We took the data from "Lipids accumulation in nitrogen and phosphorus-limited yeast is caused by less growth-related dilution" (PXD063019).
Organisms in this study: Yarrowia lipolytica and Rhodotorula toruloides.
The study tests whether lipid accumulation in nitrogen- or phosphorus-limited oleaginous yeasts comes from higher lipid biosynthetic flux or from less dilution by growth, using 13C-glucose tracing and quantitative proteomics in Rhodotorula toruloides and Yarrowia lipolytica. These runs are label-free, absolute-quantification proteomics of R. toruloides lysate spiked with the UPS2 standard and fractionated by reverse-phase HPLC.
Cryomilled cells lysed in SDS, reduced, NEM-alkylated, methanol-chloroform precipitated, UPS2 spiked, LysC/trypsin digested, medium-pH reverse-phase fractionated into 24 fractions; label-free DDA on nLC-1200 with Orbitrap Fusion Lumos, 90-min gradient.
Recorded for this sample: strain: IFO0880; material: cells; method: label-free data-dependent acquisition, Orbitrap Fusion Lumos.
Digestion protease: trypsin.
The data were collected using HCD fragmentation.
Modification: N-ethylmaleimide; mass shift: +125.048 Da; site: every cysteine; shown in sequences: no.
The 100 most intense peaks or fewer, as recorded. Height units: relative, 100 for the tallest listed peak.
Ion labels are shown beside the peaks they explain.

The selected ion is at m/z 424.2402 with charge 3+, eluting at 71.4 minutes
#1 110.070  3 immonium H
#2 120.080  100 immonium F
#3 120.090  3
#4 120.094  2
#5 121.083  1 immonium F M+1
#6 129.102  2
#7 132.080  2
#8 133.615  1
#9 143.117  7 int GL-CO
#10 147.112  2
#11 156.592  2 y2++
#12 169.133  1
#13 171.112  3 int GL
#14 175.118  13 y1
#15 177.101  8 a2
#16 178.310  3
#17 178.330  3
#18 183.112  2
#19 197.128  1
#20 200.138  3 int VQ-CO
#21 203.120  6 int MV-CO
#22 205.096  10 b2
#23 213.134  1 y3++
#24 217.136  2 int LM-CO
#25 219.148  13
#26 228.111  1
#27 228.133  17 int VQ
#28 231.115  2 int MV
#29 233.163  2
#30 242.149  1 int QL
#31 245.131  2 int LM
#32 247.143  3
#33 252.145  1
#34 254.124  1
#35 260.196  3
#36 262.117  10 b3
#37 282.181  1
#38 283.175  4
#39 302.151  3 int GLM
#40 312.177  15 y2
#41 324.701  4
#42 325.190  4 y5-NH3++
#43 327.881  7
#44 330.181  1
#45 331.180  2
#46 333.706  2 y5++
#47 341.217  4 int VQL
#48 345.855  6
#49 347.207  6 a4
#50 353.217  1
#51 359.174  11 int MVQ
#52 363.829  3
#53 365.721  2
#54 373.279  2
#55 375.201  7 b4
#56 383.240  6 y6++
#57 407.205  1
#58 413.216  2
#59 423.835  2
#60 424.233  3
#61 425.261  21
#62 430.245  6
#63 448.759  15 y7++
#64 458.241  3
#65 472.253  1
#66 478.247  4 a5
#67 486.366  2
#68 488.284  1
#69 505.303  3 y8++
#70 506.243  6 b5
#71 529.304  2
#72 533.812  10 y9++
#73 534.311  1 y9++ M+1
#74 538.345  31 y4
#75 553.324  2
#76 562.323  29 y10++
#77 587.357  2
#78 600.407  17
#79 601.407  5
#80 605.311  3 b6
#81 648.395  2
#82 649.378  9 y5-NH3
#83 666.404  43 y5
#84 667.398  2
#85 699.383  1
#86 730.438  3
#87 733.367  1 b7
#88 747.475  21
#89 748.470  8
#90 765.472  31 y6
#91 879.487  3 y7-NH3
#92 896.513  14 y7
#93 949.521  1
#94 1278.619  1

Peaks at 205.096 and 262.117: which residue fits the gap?
Delta = 57.021; match: glycine (G) (residue mass 57.021).

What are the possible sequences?
FGGLMVQLLHR (0.99)

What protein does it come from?
RHTO0S08e00540g1_1 (RHTO0S_08e00540g, A0A061B1K1, Rhodotorula toruloides), residues 183 to 193; number of other genes with the same peptide: 2.

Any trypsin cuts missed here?
No missed sites.